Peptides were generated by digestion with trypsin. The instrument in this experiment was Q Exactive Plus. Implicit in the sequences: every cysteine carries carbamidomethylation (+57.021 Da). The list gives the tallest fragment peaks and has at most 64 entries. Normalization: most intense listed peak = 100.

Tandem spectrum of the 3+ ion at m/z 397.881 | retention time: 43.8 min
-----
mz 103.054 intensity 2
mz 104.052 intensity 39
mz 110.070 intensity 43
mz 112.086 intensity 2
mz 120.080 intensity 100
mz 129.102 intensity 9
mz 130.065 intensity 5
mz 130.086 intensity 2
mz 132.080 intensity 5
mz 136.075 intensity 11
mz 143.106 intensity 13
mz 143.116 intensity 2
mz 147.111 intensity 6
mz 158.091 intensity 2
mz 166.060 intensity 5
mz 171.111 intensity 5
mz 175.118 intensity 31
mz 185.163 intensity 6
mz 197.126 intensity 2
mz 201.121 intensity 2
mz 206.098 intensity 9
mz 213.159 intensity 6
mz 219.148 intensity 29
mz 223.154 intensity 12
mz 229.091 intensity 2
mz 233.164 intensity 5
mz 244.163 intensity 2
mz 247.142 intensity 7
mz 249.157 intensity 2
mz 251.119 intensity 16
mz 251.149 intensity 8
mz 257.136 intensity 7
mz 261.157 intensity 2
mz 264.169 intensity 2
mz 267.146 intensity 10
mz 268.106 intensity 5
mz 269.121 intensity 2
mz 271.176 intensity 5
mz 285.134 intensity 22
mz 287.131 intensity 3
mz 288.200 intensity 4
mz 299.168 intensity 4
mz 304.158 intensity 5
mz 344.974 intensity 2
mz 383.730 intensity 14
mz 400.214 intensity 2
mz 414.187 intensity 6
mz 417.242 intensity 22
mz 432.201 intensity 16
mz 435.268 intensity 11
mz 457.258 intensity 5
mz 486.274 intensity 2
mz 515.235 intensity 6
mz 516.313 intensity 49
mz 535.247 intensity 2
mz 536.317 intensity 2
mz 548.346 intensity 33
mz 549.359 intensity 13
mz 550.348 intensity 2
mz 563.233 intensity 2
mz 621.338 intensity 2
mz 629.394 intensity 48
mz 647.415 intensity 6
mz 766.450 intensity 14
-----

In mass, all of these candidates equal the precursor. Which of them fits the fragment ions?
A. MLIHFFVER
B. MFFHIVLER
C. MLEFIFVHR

Option B: MFFHIVLER. Matched b and y fragment ions: 2 for A, 9 for B and 1 for C.

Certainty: 99%
Fragment matches: y1+ (175.118), y2+ (304.158), y3+ (417.242), y4+ (516.313), y5+ (629.394), y6+ (766.450), y6++ (383.730), y7++ (457.258), b4+ (563.233), y1-NH3+ (158.091), y2-NH3+ (287.131), y3-NH3+ (400.214), a2+ (251.119), a4+ (535.247), internal IV-CO (185.163), internal IV (213.159), internal HI-CO (223.154), internal HI (251.149), internal FH-CO (257.136), internal FH (285.134), internal FFH (432.201), immonium M (104.052), immonium H (110.070), immonium R-NH3 (112.086), immonium F (120.080)